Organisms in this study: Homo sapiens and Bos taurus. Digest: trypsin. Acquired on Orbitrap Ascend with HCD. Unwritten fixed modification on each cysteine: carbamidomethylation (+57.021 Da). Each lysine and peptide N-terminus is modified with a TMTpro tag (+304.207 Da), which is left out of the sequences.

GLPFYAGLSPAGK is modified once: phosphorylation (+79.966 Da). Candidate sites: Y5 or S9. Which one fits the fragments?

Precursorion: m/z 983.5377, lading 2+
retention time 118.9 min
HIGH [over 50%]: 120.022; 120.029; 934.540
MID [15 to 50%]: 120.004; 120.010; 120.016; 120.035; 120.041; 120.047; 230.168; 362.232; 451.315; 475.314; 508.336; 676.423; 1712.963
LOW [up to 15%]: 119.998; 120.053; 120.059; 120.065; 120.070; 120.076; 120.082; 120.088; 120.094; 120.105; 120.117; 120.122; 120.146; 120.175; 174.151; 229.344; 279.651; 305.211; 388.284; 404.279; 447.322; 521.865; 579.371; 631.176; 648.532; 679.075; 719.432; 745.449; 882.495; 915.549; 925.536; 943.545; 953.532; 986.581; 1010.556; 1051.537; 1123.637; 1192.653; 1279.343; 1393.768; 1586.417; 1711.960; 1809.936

The site is S9, and the peptide is written GLPFYAGLS(ph)PAGK. Modification at S9 explains b5 at 882.495, b6 at 953.532 and b7 at 1010.556; modification at Y5 does not.

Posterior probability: 0.99
Interpreted peaks: 120.082 = imm. F, 305.211 = tag ion, 362.232 = b1, 447.322 = a2, 451.315 = y1, 475.314 = b2, 508.336 = y2, 579.371 = y3, 676.423 = y4, 719.432 = b4, 745.449 = y5-H3PO4, 882.495 = b5, 915.549 = y7-H3PO4, 925.536 = a6, 934.540 = precursor-H3PO4++, 953.532 = b6, 986.581 = y8-H3PO4, 1010.556 = b7, 1123.637 = b8, 1192.653 = b9-H3PO4, 1393.768 = y11-H3PO4